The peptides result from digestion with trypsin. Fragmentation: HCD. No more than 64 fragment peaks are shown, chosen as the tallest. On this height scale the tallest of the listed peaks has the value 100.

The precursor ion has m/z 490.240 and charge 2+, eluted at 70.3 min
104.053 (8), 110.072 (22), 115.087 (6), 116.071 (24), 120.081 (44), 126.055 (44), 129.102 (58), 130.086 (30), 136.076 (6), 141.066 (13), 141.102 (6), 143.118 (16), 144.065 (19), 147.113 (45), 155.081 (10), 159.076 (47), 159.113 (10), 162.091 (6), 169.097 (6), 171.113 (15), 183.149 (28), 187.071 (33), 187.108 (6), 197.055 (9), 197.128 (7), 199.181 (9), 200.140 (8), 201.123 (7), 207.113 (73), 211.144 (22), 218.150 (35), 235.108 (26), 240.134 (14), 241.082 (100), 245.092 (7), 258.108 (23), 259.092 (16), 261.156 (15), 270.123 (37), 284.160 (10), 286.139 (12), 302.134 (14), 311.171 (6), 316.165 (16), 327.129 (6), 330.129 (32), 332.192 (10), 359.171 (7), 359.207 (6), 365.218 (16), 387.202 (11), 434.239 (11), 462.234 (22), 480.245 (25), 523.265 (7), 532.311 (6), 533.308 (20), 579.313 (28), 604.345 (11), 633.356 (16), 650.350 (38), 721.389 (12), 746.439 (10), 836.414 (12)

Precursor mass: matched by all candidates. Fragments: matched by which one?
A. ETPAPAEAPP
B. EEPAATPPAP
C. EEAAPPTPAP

C, EEAAPPTPAP. Totals of matched b and y ions: 2 for A, 5 for B and 8 for C.

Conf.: very strong, 99%
Annotated peaks: b2-H2O 241.082, y7 650.350, b3 330.129, y6 579.313, y1 116.071, b2 259.092, a3 302.134, internal-AAP 240.134, y8 721.389, y3 284.160, y2 187.108, y2-H2O 169.097